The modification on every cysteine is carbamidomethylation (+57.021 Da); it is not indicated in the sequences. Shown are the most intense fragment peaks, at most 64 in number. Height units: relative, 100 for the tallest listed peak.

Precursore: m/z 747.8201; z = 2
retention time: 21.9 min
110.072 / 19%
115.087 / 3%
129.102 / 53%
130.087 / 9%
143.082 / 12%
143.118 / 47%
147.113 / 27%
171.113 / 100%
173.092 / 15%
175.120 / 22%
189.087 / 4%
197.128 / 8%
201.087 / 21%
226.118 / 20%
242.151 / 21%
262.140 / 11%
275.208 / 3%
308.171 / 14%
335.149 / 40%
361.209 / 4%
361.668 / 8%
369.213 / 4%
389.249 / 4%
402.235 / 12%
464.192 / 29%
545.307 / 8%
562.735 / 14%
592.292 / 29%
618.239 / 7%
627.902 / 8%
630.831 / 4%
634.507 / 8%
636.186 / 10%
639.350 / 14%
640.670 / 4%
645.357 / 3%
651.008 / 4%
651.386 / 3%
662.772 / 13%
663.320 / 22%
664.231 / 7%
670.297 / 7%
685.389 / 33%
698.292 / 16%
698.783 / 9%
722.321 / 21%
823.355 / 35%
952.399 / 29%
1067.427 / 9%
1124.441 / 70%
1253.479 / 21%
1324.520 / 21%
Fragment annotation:
175.120: y(1) +R
335.149: y(2) +C
464.192: y(3) +E
592.292: y(4) +K
663.320: y(5) +A
823.355: y(6) +C
952.399: y(7) +E
1067.427: y(8) +D
1124.441: y(9) +G
562.735: y(9)++
1253.479: y(10) +E
1324.520: y(11) +A
662.772: y(11)++
698.292: y(12)++ +A
171.113: b(2) +VA
242.151: b(3) +A
618.239: y(10)-H2O++
143.118: a(2)
115.087: int. AA-CO
143.082: int. AA
173.092: int. AE-CO
201.087: int. AE
Putative IDs:
- VAAEGDECAKECR | confident
Modifications: only the fixed ones
Molecular formula: C57H95N19O24S2
Precursor mass error: +1.2 ppm
Matched intensity: 64%
Precursor neutral mass: 1493.626 Da
Stretches of unproven order: none

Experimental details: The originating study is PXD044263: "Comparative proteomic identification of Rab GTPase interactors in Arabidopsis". The material is from Arabidopsis thaliana. Conditions of this sample: strain: Col-0; material: roots; treatment: naphthyl acetic acid; dose: 5 µM; time: 3 days after treatment (17 days growth); medium: 0.3x Murashige and Skoog, 1% sucrose, liquid; extract: anti-GFP co-immunoprecipitation of crosslinked microsomes. enzyme=trypsin. Data acquired on Q Exactive.